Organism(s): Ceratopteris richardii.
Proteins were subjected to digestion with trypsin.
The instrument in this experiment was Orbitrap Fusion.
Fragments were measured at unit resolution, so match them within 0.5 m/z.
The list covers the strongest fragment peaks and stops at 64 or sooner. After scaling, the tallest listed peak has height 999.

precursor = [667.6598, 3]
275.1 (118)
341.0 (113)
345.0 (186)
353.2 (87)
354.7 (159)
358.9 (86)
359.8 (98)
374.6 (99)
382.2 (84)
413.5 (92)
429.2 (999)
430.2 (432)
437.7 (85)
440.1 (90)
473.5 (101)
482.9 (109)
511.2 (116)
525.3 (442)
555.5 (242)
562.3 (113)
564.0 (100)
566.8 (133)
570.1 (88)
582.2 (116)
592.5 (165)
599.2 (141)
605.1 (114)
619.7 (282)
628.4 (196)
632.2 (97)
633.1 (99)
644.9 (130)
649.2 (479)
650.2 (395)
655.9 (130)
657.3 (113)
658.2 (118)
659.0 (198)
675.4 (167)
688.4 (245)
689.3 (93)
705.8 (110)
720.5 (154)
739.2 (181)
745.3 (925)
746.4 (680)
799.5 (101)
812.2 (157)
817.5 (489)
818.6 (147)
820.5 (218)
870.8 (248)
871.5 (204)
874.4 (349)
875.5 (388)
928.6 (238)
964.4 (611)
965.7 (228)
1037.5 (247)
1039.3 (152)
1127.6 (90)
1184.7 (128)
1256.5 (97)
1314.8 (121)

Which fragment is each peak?
y4 at 525.3; y5 +Y at 688.4; y6 +G at 745.3; y7 +E at 874.4; y7²⁺ at 437.7; y8 +Y at 1037.5; y10²⁺ +AF at 628.4; y12²⁺ +IA at 720.5; y15²⁺ +TAE at 870.8; b5 at 562.3; b6 +I at 675.4; b8 +AA at 817.5; b9²⁺ +F at 482.9; b10 +Y at 1127.6; b13²⁺ +EGY at 739.2; b10-H2O²⁺ at 555.5; b15-H2O²⁺ at 875.5; b12²⁺ or b6-H2O at 657.3; y14²⁺ or b14²⁺ at 820.5; y5 13C at 689.3; b8 13C at 818.6

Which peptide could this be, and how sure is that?
LFTAEIAAFYEGYYQSK [very strong, 99%]

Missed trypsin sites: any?
No.

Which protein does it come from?
monodehydroascorbate reductase (NADH) (KP509_33G027500, A0A8T2QPE0), residues 202 to 218.